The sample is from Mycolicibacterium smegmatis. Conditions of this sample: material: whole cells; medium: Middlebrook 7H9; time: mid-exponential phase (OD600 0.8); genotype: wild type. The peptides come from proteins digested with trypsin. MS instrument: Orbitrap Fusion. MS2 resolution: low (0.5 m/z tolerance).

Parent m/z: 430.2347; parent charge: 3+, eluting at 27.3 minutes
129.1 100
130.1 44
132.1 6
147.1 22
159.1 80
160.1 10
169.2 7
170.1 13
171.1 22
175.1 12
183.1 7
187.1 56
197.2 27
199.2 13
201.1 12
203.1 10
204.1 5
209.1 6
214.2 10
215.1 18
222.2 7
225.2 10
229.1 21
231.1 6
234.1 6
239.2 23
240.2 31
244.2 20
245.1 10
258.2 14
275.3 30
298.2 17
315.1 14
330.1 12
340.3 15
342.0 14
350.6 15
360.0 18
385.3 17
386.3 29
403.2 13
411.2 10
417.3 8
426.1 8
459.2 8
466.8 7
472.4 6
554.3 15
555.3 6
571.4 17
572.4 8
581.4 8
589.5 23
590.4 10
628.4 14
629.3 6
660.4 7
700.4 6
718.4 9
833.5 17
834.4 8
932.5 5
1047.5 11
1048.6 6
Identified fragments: 147.1: y1 +K; 275.3: y2 +K; 403.2: y3 +Q; 589.5: y4 +W; 718.4: y5 +E; 360.0: y5²⁺; 240.2: y5³⁺; 833.5: y6 +D; 417.3: y6²⁺; 932.5: y7 +V; 466.8: y7²⁺; 1047.5: y8 +D; 571.4: b5; 700.4: b6 +E; 129.1: y1-H2O; 385.3: y3-H2O; 386.3: y3-NH3; 225.2: b2-NH3; 340.3: b3-NH3; 554.3: b5-NH3; 214.2: a2; 159.1: imm W; 555.3: b5-NH3 13C; 590.4: y4 13C; 834.4: y6 13C; 1048.6: y8 13C
Call: KIDVDEWQKK (0.99)
Mods: none; Theoretical neutral mass: 1287.6823 Da; Backbone bonds with an ion: 8 of 9; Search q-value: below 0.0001; From protein: Branched-chain-amino-acid aminotransferase (ilvE, A0R066); Species: Mycolicibacterium smegmatis; Precursor neutral mass: 1287.682 Da; Order not shown by the fragments: K1-I2